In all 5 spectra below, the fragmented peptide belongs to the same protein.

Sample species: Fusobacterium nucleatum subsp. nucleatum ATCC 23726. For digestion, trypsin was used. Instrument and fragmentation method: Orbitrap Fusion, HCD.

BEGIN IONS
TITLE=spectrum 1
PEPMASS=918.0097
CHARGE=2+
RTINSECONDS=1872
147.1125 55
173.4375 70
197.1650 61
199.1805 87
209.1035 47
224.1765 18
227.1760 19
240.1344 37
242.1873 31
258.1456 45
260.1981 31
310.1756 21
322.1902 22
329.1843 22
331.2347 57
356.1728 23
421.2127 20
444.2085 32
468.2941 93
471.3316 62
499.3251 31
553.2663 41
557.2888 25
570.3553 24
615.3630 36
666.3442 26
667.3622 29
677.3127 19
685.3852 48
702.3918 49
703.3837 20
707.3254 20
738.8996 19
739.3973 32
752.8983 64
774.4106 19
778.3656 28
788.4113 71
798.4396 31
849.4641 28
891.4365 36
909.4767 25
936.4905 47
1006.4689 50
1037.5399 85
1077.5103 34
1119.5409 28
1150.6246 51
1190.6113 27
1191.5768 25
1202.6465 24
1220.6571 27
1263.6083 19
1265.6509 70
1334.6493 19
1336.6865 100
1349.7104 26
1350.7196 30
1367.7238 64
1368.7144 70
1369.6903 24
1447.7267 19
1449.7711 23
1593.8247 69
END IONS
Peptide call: KIGSIADITSFSFHAIK
ID confidence: very high, 99%
Peak labels: 147.1125 (y1) | 209.1035 (HA internal) | 224.1765 (b2-H2O) | 240.1344 (IGS-H2O internal) | 242.1873 (b2) | 258.1456 (IGS internal) | 260.1981 (y2) | 329.1843 (GSIA internal) | 331.2347 (y3) | 356.1728 (FHA internal) | 468.2941 (y4) | 471.3316 (a5) | 499.3251 (b5) | 570.3553 (b6) | 615.3630 (y5) | 685.3852 (b7) | 702.3918 (y6) | 752.8983 (b14++) | 788.4113 (b15++) | 849.4641 (y7) | 909.4767 (prec-NH3++) | 936.4905 (y8) | 1037.5399 (y9) | 1150.6246 (y10) | 1202.6465 (b12-H2O) | 1220.6571 (b12) | 1265.6509 (y11) | 1336.6865 (y12) | 1349.7104 (b13-H2O) | 1350.7196 (b13-H2O isotope) | 1367.7238 (b13) | 1449.7711 (y13) | 1593.8247 (y15)

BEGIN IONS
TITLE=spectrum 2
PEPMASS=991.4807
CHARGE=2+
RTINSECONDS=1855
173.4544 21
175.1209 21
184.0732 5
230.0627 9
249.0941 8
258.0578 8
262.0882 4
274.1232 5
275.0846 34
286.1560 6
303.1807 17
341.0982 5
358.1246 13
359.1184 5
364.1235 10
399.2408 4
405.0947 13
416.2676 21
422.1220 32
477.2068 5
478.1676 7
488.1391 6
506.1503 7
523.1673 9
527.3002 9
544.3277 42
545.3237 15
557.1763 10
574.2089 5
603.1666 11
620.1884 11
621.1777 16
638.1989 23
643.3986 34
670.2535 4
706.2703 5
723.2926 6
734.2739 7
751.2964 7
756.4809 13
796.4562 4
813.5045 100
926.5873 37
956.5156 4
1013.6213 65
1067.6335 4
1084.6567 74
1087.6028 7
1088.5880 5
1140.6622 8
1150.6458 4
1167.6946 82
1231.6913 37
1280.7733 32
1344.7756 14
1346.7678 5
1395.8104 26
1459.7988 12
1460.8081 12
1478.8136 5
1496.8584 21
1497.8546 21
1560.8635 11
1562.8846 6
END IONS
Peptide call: C(cam)NM(ox)TDIM(ox)ASIGLVQLQR
ID confidence: very high, 99%
Peak labels: 175.1209 (y1) | 249.0941 (M(ox)T internal) | 258.0578 (b2-NH3) | 262.0882 (NM(ox) internal) | 275.0846 (b2) | 286.1560 (y2-NH3) | 303.1807 (y2) | 358.1246 (b3-CH4SO) | 364.1235 (M(ox)TD internal) | 399.2408 (y3-NH3) | 405.0947 (b3-NH3) | 416.2676 (y3) | 422.1220 (b3) | 477.2068 (M(ox)TDI internal) | 478.1676 (NM(ox)TD internal) | 506.1503 (b4-NH3) | 523.1673 (b4) | 527.3002 (y4-NH3) | 544.3277 (y4) | 620.1884 (b5-H2O) | 621.1777 (b5-NH3) | 638.1989 (b5) | 643.3986 (y5) | 723.2926 (a6) | 751.2964 (b6) | 756.4809 (y6) | 813.5045 (y7) | 926.5873 (y8) | 1013.6213 (y9) | 1067.6335 (y10-NH3) | 1084.6567 (y10) | 1167.6946 (y11-CH4SO) | 1231.6913 (y11) | 1344.7756 (y12) | 1395.8104 (y13-CH4SO) | 1459.7988 (y13) | 1460.8081 (y13 isotope) | 1496.8584 (y14-CH4SO) | 1497.8546 (y14-CH4SO isotope) | 1560.8635 (y14)

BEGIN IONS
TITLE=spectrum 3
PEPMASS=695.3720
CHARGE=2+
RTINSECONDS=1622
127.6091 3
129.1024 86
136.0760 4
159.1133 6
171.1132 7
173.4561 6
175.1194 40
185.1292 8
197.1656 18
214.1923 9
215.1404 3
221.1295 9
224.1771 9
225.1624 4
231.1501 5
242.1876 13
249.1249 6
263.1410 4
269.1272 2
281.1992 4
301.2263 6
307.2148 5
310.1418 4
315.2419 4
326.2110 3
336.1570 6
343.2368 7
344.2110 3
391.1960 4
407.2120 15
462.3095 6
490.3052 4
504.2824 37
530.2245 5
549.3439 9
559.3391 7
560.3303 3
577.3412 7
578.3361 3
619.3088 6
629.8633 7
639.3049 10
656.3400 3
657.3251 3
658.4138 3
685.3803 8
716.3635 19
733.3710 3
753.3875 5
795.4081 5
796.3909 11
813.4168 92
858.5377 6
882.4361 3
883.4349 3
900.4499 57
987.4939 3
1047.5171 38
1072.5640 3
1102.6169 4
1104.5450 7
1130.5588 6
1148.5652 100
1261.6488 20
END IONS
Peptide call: KITFSPPDITDR
ID confidence: very high, 99%
Peak labels: 175.1194 (y1) | 214.1923 (a2) | 215.1404 (IT internal) | 221.1295 (TF-CO internal) | 224.1771 (b2-H2O) | 225.1624 (b2-NH3) | 242.1876 (b2) | 249.1249 (TF internal) | 310.1418 (PPD internal) | 315.2419 (a3) | 326.2110 (b3-NH3) | 336.1570 (TFS internal) | 343.2368 (b3) | 391.1960 (y3) | 407.2120 (y7++) | 462.3095 (a4) | 490.3052 (b4) | 504.2824 (y4) | 549.3439 (a5) | 577.3412 (b5) | 619.3088 (y5) | 639.3049 (PPDITD internal) | 716.3635 (y6) | 795.4081 (y7-H2O) | 796.3909 (y7-NH3) | 813.4168 (y7) | 882.4361 (y8-H2O) | 900.4499 (y8) | 1047.5171 (y9) | 1130.5588 (y10-H2O) | 1148.5652 (y10) | 1261.6488 (y11)

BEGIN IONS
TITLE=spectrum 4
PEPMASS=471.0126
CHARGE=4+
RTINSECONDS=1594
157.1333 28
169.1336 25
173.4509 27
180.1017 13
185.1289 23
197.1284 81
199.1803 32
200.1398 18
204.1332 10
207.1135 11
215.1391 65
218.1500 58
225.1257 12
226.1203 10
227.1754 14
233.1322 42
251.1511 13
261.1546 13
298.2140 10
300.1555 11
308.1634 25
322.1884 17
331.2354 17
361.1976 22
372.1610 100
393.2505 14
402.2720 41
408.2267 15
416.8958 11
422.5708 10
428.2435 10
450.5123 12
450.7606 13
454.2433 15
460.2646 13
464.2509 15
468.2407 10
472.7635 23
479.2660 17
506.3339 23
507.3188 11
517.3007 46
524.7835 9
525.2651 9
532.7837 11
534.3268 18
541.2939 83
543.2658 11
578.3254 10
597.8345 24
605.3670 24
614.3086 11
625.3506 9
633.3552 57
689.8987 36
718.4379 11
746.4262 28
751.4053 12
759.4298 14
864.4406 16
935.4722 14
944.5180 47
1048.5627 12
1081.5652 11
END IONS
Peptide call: ELM(ox)LLALHGQNKDALAK
ID confidence: very high, 99%
Peak labels: 157.1333 (LA-CO internal) | 185.1289 (LA internal) | 199.1803 (LL-CO internal) | 200.1398 (y2-H2O) | 215.1391 (a2) | 218.1500 (y2) | 225.1257 (b2-H2O) | 227.1754 (LL internal) | 251.1511 (LH internal) | 298.2140 (LLA internal) | 300.1555 (DAL internal) | 322.1884 (ALH internal) | 331.2354 (y3) | 361.1976 (y10+++) | 372.1610 (b3-H2O) | 402.2720 (y4) | 422.5708 (y12+++) | 460.2646 (y13+++) | 464.2509 (y9-NH3++) | 472.7635 (y9++) | 517.3007 (y5) | 532.7837 (y10-NH3++) | 541.2939 (y10++) | 597.8345 (y11++) | 633.3552 (y12++) | 689.8987 (y13++) | 746.4262 (y14++) | 759.4298 (y7) | 944.5180 (y9) | 1081.5652 (y10)

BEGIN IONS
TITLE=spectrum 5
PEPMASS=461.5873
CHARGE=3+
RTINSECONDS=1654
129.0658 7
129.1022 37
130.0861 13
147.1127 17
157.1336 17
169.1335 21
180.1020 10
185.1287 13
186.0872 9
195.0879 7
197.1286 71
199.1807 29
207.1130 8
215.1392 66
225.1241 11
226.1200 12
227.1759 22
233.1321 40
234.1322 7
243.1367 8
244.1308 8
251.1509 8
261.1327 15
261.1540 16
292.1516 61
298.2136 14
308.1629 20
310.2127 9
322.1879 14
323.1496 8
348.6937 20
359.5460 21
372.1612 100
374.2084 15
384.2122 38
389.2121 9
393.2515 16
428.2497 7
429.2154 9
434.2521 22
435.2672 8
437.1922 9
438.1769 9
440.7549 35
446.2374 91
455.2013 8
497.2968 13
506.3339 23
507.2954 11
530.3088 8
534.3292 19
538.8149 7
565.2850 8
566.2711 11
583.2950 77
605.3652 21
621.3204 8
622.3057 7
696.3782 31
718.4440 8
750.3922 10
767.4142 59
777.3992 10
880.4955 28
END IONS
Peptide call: ELM(ox)LLALHGQNK
ID confidence: very high, 99%
Peak labels: 129.1022 (y1-H2O) | 130.0861 (y1-NH3) | 147.1127 (y1) | 157.1336 (LA-CO internal) | 185.1287 (LA internal) | 186.0872 (GQ internal) | 195.0879 (HG internal) | 199.1807 (LL-CO internal) | 215.1392 (a2) | 225.1241 (b2-H2O) | 227.1759 (LL internal) | 243.1367 (b2) | 244.1308 (y2-NH3) | 251.1509 (LH internal) | 261.1540 (y2) | 292.1516 (y5++) | 298.2136 (LLA internal) | 322.1879 (ALH internal) | 348.6937 (y6++) | 372.1612 (b3-H2O) | 374.2084 (LM(ox)L internal) | 384.2122 (y7++) | 389.2121 (y3) | 429.2154 (y4-NH3) | 437.1922 (HGQN internal) | 440.7549 (y8++) | 446.2374 (y4) | 497.2968 (y9++) | 566.2711 (y5-NH3) | 583.2950 (y5) | 696.3782 (y6) | 750.3922 (y7-NH3) | 767.4142 (y7) | 880.4955 (y8)

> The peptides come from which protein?
DegT/DnrJ/EryC1/StrS aminotransferase family protein (HMPREF0397_1958, D5RFH3).

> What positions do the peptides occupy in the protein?
KITFSPPDITDR (11-22), KIGSIADITSFSFHAIK (190-206), ELMLLALHGQNK (232-243), ELMLLALHGQNKDALAK (232-248), CNMTDIMASIGLVQLQR (265-281).

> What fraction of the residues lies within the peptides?
Coverage 15% (63/409 residues).